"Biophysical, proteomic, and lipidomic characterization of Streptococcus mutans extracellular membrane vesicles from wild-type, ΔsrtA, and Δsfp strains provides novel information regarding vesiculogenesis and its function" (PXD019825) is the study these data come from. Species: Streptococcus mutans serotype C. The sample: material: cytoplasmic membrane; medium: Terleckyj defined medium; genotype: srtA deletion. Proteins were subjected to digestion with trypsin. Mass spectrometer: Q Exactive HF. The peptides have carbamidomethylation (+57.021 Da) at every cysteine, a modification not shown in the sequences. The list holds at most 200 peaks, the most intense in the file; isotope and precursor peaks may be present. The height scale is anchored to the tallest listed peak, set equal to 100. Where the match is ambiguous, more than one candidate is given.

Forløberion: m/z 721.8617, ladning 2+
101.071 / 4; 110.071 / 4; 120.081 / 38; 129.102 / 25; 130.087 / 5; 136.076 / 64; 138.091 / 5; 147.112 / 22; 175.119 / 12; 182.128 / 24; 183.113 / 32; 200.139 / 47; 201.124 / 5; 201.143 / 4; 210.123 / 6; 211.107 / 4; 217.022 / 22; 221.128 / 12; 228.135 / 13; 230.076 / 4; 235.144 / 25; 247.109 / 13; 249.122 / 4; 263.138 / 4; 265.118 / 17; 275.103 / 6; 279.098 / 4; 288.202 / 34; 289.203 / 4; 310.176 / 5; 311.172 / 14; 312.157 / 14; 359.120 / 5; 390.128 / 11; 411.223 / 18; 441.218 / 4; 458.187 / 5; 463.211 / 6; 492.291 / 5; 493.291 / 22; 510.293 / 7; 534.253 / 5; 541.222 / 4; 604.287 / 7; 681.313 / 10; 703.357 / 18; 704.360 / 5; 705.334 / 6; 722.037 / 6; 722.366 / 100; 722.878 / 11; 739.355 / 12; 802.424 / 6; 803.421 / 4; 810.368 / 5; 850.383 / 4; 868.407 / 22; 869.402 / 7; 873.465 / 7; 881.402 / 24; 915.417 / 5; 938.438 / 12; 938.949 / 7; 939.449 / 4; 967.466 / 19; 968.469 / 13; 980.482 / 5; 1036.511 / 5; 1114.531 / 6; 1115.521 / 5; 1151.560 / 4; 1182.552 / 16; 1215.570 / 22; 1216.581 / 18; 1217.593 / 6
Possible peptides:
1. QVTFVENDVTYK (99%)
PTMs: none
Molecular formula: C65H99N15O22
Labelled peaks:
m/z 101.071: a1
m/z 120.081: immonium F
m/z 129.102: y1-H2O
m/z 130.087: y1-NH3
m/z 136.076: immonium Y
m/z 147.112: y1
m/z 183.113: int VT-H2O
m/z 200.139: a2
m/z 201.124: int VT
m/z 201.143: a2 isotope
m/z 210.123: b2-H2O
m/z 211.107: b2-NH3
m/z 221.128: int TF-CO
m/z 228.135: b2
m/z 230.076: int ND
m/z 247.109: int TY-H2O
m/z 249.122: int TF
m/z 265.118: int TY
m/z 310.176: y2
m/z 311.172: b3-H2O
m/z 312.157: b3-NH3
m/z 359.120: int END
m/z 411.223: y3
m/z 458.187: int VEND
m/z 492.291: y4-H2O
m/z 510.293: y4
m/z 739.355: y6
m/z 850.383: y7-H2O
m/z 868.407: y7
m/z 869.402: y7 isotope
m/z 915.417: b8-H2O
m/z 967.466: y8
m/z 968.469: y8 isotope
m/z 1114.531: y9
m/z 1215.570: y10
m/z 1216.581: y10 isotope
m/z 1217.593: y10 2nd isotope
Apparently also in the isolation window: EYDYAVVNDEVK (2+), giving y5 604.287, y6 703.357, y7 802.424, y8 873.465, y10 1151.560